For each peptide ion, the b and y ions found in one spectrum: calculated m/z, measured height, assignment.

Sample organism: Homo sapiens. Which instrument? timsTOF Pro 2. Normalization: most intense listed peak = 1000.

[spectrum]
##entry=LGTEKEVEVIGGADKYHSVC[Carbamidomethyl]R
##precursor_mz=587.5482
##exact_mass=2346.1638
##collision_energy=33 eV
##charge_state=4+
Ion m/z	abundance	Ion
335.1496	139	y2
401.2031	149	b4
411.1898	282	y6 2+
434.2180	316	y3
475.2373	263	y7 2+
493.2637	342	b9 2+
521.2501	339	y4
529.2980	323	b5
532.7507	481	y8 2+
568.2693	269	y9 2+
596.7800	263	y10 2+
625.2908	1000	y11 2+
658.3090	434	y5
658.3406	114	b6
681.8328	234	y12 2+
731.3670	184	y13 2+
757.4091	212	b7
795.8883	291	y14 2+
821.3723	199	y6
845.4225	225	y15 2+
886.4517	329	b8
909.9438	272	y16 2+
949.4672	133	y7
957.4838	165	b18 2+
985.5201	490	b9
1064.4941	139	y8
1192.5527	60	y10
1249.5742	180	y11

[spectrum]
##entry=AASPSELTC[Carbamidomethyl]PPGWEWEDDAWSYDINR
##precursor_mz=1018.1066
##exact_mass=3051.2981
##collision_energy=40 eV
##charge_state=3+
Ion m/z	abundance	Ion
289.1619	424	y2
402.2459	539	y3
477.2274	550	y7 2+
517.2729	372	y4
543.2409	225	b6
627.7729	351	y10 2+
656.3250	875	b7
680.3362	429	y5
757.3727	519	b8
767.3682	717	y6
785.3339	366	y12 2+
849.8552	340	y13 2+
917.4033	879	b9
942.8948	440	y14 2+
953.4476	854	y7
1014.4561	319	b10
1019.9319	335	y16 2+
1024.4846	372	y8
1068.4584	1000	y17 2+
1111.5088	466	b11
1139.5116	105	y9
1148.4736	419	y18 2+
1168.5303	173	b12
1198.9974	246	y19 2+
1254.5386	304	y10
1255.5396	414	y20 2+
1320.0608	356	y21 2+
1354.6096	251	b13
1363.5768	387	y22 2+
1383.5812	262	y11
1483.6522	58	b14
1698.7030	351	y13

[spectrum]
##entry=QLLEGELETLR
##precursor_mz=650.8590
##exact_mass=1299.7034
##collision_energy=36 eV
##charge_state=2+
Ion m/z	abundance	Ion
242.1499	154	b2
288.2030	255	y2
355.2340	209	b3
389.2507	168	y3
484.2766	53	b4
518.2933	240	y4
631.3774	301	y5
760.4199	168	y6
783.4247	163	b7
817.4414	1000	y7
946.4840	461	y8
1059.5681	262	y9
1172.6521	130	y10

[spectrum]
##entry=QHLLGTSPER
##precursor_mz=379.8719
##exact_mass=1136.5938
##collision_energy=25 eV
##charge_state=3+
Ion m/z	abundance	Ion
266.1248	1000	b2
304.1616	640	y2
379.2088	623	b3
401.2143	474	y3
488.2463	667	y4
549.3143	412	b5
650.3621	482	b6

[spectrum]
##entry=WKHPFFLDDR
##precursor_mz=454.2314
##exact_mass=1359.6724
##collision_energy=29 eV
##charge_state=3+
Ion m/z	abundance	Ion
290.1459	305	y2
405.1729	485	y3
452.2405	754	b3
455.2269	545	y7 2+
518.2569	485	y4
523.7563	820	y8 2+
587.8038	809	y9 2+
665.3253	293	y5
812.3937	335	y6
843.4301	216	b6
909.4465	1000	y7

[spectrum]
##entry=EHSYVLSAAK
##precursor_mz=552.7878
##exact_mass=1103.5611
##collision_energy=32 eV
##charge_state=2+
Ion m/z	abundance	Ion
267.1088	773	b2
376.2191	693	y4
489.3031	693	y5
517.2042	1000	b4
588.3715	682	y6
838.4669	898	y8

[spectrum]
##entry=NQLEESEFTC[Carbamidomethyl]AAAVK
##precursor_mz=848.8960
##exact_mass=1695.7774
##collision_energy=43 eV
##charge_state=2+
Ion m/z	abundance	Ion
243.1088	1000	b2
317.2183	672	y3
356.1928	702	b3
459.2926	550	y5
485.2354	924	b4
614.2780	702	b5
619.3232	710	y6
720.3709	695	y7
830.3527	634	b7
867.4393	603	y8
977.4211	733	b8
996.4819	756	y9
1078.4688	893	b9
1083.5139	557	y10
1212.5565	504	y11
1341.5991	656	y12
1454.6832	412	y13

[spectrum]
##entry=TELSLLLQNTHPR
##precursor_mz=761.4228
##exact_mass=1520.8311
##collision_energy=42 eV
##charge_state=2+
Ion m/z	abundance	Ion
231.0975	448	b2
272.1717	324	y2
344.1816	609	b3
409.2306	204	y3
431.2137	792	b4
510.2783	177	y4
544.2977	141	b5
624.3212	314	y5
657.3818	278	b6
752.3798	719	y6
770.4658	147	b7
865.4639	1000	y7
978.5479	716	y8
1012.5673	237	b9
1091.6320	545	y9
1113.6150	388	b10
1178.6641	97	y10
1250.6740	201	b11
1291.7480	117	y11
1347.7267	254	b12

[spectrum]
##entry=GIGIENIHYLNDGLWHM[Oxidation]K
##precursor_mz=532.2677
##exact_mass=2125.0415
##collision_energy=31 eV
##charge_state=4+
Ion m/z	abundance	Ion
294.1482	63	y2
431.2071	722	y3
617.2864	1000	y4
715.3377	791	y11 2+
730.3705	354	y5
787.3920	418	y6
1016.4619	411	y8
1129.5459	228	y9
1292.6093	342	y10

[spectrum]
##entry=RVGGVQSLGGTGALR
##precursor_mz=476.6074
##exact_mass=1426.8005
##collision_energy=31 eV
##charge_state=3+
Ion m/z	abundance	Ion
259.1583	571	y5 2+
299.1770	535	b6 2+
316.1797	33	y7 2+
359.2401	341	y3
370.2197	256	b4
416.2616	168	y4
469.2881	337	b5
517.3093	282	y5
574.3307	494	y6
597.3467	212	b6
631.3522	1000	y7
684.3787	355	b7
744.4363	579	y8
797.4628	289	b8
831.4683	143	y9
959.5269	253	y10

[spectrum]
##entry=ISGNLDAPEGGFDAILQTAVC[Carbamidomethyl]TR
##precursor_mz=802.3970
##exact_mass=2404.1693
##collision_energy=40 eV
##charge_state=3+
Ion m/z	abundance	Ion
436.1973	663	y3
485.2718	512	b5
535.2657	319	y4
600.2988	313	b6
606.3028	1000	y5
671.3359	343	b7
707.3505	428	y6
835.4091	229	y7
867.9276	621	y16 2+
903.4462	349	y17 2+
948.4931	404	y8
1011.4742	536	b11
1132.6143	217	y10
1247.6412	349	y11
1273.5696	313	b13

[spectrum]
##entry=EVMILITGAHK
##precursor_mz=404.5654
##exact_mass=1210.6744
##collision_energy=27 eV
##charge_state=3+
Ion m/z	abundance	Ion
229.1183	291	b2
284.1717	358	y2
355.2088	235	y3
360.1588	601	b3
370.2267	310	y7 2+
412.2303	373	y4
473.2428	284	b4
513.2780	791	y5
586.3269	119	b5
626.3621	1000	y6
739.4461	948	y7
852.5302	254	y8
983.5707	216	y9